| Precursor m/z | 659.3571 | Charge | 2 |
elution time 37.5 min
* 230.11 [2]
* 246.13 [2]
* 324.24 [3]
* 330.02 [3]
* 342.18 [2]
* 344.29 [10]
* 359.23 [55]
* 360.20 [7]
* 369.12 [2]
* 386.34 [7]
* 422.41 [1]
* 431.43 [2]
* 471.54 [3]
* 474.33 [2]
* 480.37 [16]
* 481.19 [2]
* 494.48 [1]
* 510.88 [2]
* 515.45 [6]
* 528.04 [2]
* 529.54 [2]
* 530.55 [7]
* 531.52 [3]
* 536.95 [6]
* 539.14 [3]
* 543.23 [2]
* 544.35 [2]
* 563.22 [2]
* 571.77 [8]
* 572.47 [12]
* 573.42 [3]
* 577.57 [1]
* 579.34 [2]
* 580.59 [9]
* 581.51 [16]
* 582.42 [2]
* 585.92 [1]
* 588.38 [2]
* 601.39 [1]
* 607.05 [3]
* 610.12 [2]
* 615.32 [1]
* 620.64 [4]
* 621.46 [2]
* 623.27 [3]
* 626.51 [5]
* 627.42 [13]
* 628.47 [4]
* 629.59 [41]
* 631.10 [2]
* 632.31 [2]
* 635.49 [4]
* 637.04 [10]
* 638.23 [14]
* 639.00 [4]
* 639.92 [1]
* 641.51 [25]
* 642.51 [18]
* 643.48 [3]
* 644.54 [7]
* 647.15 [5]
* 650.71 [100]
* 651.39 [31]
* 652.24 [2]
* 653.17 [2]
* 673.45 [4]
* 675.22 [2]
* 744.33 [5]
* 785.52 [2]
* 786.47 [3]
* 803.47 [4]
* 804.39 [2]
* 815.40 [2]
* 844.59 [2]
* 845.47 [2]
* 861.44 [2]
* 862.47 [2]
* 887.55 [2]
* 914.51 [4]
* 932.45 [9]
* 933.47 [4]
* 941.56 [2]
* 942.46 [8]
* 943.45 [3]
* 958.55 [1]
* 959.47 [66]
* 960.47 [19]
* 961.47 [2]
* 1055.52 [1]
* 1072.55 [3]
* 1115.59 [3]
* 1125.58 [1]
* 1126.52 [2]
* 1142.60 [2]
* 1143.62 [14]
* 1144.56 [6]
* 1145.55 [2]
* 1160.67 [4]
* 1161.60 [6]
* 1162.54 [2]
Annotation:
mz,ion
359.23,y3 +IAR
803.47,y7
932.45,y8 +E
386.34,b1 +(tmt)-R
515.45,b2 +E
844.59,b5 +QSN
959.47,b6 +D
480.37,b6^2
1072.55,b7 +I
1143.62,b8 +A
572.47,b8^2
786.47,y7-NH3
914.51,y8-H2O
941.56,b6-H2O
942.46,b6-NH3
1115.59,a8
650.71,p-H2O^2
360.20,y3 isotope
804.39,y7 isotope
933.47,y8 isotope
943.45,b6-NH3 isotope
960.47,b6 isotope
1144.56,b8 isotope
Top candidate: (tmt)-REQSNDIAR
Match probability: 99%
Precursor mass error: -0.2 ppm; Matched intensity: 49%; Source protein: Chromobox protein homolog 5 (CBX5, P45973); Position in protein: 107-115; Precursor neutral mass: 1316.700 Da

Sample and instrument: This sample is of Homo sapiens origin. Proteolysis: trypsin. The spectra come from Orbitrap Fusion, and fragmentation was by CID. Expect fragment mass errors of up to 0.5 m/z.